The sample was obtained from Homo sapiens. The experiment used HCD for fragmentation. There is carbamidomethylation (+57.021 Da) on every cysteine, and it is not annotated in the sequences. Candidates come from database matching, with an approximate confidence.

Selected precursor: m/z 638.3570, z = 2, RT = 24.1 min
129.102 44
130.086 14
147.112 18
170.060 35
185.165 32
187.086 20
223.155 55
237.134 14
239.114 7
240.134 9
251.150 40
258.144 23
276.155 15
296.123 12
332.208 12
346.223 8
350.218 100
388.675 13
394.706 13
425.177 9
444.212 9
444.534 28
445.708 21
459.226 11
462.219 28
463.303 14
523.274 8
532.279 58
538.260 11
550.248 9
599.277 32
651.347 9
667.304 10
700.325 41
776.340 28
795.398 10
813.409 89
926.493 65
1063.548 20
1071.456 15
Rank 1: LVHIITHGEEK
Chance of being right: 99%
Molecular formula: C57H94N16O17; Calculated mass: 1274.6983 Da; Share of listed intensity explained: 75%; Cleavages seen: 8 of 10; Protein match: Myosin regulatory light chain 2, ventricular/cardiac muscle isoform (MYL2, P10916); Residues: 155-165; Species: Homo sapiens; Observed mass: 1274.699 Da
Matched peaks: 147.112 is y1, 276.155 is y2, 462.219 is y4, 599.277 is y5, 700.325 is y6, 813.409 is y7, 926.493 is y8, 1063.548 is y9, 532.279 is y9²⁺, 350.218 is b3, 463.303 is b4, 129.102 is y1-H2O, 130.086 is y1-NH3, 258.144 is y2-H2O, 444.212 is y4-H2O, 795.398 is y7-H2O, 523.274 is y9-H2O²⁺, 332.208 is b3-H2O, 185.165 is a2, 223.155 is internal HI-CO, 237.134 is internal VH, 239.114 is internal TH, 251.150 is internal HI, 425.177 is internal THGE